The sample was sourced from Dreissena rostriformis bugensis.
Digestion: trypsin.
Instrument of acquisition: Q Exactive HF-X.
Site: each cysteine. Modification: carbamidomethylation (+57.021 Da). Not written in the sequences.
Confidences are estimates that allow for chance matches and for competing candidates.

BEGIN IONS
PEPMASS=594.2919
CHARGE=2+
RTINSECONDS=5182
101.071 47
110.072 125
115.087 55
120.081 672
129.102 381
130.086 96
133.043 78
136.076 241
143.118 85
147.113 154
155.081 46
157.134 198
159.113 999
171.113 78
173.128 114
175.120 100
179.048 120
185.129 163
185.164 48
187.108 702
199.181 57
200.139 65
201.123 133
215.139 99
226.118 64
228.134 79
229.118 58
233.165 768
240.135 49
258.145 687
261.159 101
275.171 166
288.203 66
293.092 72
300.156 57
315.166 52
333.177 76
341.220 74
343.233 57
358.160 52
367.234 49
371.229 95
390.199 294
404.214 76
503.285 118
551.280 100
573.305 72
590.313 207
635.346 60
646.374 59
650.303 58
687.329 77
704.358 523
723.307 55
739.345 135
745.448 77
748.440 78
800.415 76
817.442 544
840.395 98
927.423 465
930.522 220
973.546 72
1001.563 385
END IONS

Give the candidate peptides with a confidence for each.
* FISTGMFEGAK, probability 99%

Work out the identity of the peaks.
immonium F 120.081
y1-H2O 129.102
y1-NH3 130.086
y1 147.113
y2-H2O 200.139
y2-NH3 201.123
a2 233.165
y3-NH3 258.145
b2 261.159
y3 275.171
y4 404.214
y5 551.280
y7 739.345
y8 840.395
y9 927.423